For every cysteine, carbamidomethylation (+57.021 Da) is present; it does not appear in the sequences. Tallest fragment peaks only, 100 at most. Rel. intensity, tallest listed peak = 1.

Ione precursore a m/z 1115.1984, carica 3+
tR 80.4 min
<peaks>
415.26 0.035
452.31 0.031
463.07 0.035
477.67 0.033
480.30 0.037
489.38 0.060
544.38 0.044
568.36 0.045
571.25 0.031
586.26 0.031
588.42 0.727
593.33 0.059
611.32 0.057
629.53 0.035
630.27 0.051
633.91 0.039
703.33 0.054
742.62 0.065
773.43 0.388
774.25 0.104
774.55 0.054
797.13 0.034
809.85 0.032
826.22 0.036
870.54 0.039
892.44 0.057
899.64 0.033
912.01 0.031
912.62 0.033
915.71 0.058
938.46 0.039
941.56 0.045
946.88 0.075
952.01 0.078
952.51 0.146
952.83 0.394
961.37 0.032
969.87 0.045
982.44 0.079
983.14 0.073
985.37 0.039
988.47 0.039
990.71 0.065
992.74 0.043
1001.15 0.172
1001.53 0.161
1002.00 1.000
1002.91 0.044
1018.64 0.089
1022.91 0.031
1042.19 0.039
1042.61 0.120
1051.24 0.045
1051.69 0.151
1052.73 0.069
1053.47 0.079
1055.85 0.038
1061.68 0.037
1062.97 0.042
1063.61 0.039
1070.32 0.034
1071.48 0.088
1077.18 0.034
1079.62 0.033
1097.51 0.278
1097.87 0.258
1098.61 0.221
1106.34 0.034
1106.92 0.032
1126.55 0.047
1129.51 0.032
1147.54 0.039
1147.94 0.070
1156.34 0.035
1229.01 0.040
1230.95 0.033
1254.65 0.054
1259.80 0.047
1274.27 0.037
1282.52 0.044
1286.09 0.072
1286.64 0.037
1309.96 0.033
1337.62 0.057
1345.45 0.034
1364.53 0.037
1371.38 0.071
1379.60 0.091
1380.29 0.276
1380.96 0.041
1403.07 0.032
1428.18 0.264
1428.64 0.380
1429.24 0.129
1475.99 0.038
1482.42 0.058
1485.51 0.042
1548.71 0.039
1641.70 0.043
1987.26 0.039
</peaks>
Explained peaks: y3-H2O 415.26, b4 489.38, b5-H2O 568.36, b5 586.26, y6 773.43, y6 M+1 774.25, b9 938.46, y27^3 952.83, y17^2 982.44, y8 1001.53, y19^2 1053.47, y9 1098.61, y10 1254.65, y26^2 1379.60, y27^2 1428.64, y28^2 1485.51, b16 1548.71
Likeliest peptide: TSWNPPPGTTQAAAPAPQQSTRPLDPGWEER
Posterior probability: 90%
Other candidates: nothing close
Modifications: none
Cleavages seen: 11 of 30
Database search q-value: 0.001
Protein: HECT-type E3 ubiquitin transferase (AB1Y20_007617, A0AB34IW00)
Measured neutral mass: 3342.573 Da
Order not shown by the fragments: T1-W3, P6-T9, T10-A12, P15-A16, P17-T21, L24-D25, P26-R31

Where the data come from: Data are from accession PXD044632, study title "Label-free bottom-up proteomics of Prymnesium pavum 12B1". The specimen is from Prymnesium parvum. Recorded for this sample: strain: 12B1; material: lyophilized cell pellet; extract: tryptic peptides (urea/SDS lysate). Cleavage enzyme: trypsin. Acquisition: CID on Orbitrap Fusion. Fragment masses are of low resolution, good to about 0.5 m/z.